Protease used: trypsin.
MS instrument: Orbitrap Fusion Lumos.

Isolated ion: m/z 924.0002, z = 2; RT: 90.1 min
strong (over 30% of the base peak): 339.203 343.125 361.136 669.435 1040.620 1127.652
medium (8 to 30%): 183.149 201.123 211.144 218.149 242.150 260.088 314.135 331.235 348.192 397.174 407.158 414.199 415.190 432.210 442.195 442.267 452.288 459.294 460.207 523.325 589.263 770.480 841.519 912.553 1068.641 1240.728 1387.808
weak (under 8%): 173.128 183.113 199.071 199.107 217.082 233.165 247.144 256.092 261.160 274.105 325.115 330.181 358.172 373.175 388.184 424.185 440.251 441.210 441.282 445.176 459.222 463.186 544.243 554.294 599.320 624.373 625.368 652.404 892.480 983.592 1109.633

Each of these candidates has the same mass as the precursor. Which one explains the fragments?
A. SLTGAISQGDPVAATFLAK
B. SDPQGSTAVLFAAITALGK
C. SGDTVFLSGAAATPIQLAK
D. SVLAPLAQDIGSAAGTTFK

Best fit: C

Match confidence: high, 99%
Labelled peaks: {"183.149": "internal-PI-CO", "199.071": "internal-DT-H2O", "199.107": "internal-TP", "201.123": "y2-NH3", "211.144": "internal-PI", "217.082": "internal-DT", "218.149": "y2", "233.165": "internal-FL-CO", "242.150": "internal-IQ", "247.144": "internal-VF", "256.092": "internal-GDT-H2O", "260.088": "b3", "261.160": "internal-FL", "274.105": "internal-GDT", "330.181": "internal-TVF-H2O", "331.235": "y3", "339.203": "internal-PIQ", "343.125": "b4-H2O", "348.192": "internal-TVF", "361.136": "b4", "373.175": "internal-GDTV", "432.210": "a5", "440.251": "internal-TPIQ", "441.282": "y4-H2O", "442.195": "b5-H2O", "442.267": "y4-NH3", "452.288": "internal-PIQL", "459.294": "y4", "460.207": "b5", "523.325": "internal-PIQLA", "589.263": "b6-H2O", "652.404": "y6-NH3", "669.435": "y6", "770.480": "y7", "841.519": "y8", "912.553": "y9", "983.592": "y10", "1040.620": "y11", "1109.633": "y12-H2O", "1127.652": "y12", "1240.728": "y13", "1387.808": "y14"}